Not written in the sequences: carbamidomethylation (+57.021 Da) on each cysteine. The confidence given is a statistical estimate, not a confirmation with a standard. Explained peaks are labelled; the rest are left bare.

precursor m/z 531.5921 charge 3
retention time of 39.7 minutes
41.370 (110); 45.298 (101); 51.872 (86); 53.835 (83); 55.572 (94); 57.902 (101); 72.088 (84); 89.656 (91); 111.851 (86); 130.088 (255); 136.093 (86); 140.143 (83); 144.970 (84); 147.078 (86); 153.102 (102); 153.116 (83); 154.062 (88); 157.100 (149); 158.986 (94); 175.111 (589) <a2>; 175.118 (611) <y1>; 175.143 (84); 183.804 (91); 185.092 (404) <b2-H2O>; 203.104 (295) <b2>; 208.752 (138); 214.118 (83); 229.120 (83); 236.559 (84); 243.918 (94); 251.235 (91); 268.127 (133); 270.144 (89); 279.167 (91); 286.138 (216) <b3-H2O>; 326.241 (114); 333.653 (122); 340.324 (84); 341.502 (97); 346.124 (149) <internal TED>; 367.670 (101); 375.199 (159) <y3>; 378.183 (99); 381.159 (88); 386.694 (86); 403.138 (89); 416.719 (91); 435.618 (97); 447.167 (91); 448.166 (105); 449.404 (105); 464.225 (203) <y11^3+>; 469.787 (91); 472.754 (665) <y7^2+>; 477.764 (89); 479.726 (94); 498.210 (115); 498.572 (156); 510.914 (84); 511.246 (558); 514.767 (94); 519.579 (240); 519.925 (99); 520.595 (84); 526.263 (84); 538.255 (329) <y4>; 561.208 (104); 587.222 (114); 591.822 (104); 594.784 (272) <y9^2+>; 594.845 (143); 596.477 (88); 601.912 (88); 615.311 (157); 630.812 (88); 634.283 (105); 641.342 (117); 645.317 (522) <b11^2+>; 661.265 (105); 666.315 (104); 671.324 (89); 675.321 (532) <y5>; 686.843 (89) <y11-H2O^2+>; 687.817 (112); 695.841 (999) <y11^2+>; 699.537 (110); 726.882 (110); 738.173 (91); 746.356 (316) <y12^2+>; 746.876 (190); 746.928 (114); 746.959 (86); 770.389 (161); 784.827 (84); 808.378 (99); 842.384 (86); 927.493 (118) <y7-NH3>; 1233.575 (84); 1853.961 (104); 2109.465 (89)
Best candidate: TTTTEDLRHYAER
Assignment confidence: 0.99
Modifications: none; Formula: C66H105N21O25; Error: -2.9 ppm; Share of listed intensity explained: 42%; Backbone bonds with an ion: 9 of 12; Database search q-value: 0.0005; Protein match: RRM domain-containing protein (CHLRE_01g038650v5, A0A2K3E780); Residues: 40-52; Taxon: Chlamydomonas reinhardtii; Measured neutral mass: 1591.754 Da

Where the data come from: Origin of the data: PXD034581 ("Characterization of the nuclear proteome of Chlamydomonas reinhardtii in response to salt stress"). This sample is of Chlamydomonas reinhardtii origin. Conditions of this sample: strain: CC-503 cw92 mt+; material: cells; extract: nuclear proteins; medium: TAP medium; time: 24 h. Protein digestion was performed with trypsin. The peptides were measured on maXis.